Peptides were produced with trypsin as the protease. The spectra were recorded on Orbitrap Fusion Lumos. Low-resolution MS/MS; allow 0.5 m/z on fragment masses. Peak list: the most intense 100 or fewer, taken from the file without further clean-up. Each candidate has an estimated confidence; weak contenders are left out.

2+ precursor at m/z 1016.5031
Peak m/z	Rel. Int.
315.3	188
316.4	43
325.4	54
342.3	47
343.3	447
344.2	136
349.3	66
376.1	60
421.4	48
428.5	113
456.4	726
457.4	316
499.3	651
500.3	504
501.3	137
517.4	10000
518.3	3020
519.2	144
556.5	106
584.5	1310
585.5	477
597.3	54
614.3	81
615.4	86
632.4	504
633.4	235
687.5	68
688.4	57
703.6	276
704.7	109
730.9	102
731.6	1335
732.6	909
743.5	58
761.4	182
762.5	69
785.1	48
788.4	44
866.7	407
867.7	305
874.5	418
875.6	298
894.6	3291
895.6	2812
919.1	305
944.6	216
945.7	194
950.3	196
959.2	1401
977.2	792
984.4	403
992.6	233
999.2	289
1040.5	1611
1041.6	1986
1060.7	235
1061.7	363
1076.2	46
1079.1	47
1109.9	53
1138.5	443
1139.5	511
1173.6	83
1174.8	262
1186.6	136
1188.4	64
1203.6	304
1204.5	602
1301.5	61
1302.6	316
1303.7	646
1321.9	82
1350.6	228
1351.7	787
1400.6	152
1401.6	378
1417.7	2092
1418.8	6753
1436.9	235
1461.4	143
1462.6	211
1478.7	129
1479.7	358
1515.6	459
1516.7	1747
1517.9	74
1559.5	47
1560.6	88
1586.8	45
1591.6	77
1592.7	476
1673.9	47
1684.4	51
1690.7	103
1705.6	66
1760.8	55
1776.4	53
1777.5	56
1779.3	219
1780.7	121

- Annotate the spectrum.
  517.4 = y5, 894.6 = b5, 518.3 = y5 isotope, 1417.7 = b10-H3PO4, 1041.6 = y9, 1040.5 = y10-H3PO4, 731.6 = b4, 584.5 = b3, 456.4 = b2, 499.3 = y5-H2O, 632.4 = y6, 585.5 = b3 isotope, 343.3 = b1, 1138.5 = y10, 874.5 = y8, 866.7 = a5, 1203.6 = y11-H3PO4, 875.6 = y8 isotope, 703.6 = a4, 1060.7 = b7-H3PO4, 633.4 = y6 isotope, 1350.6 = y12-H3PO4

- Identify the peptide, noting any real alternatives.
  (tmt)-LLQFYPS(ph)LEDPASSR
Probability correct: 99%
Other candidates: n/a

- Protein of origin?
  Linker for activation of T-cells family member 2 (LAT2, Q9GZY6), residues 80 to 94.

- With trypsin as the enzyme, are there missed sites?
  No, none.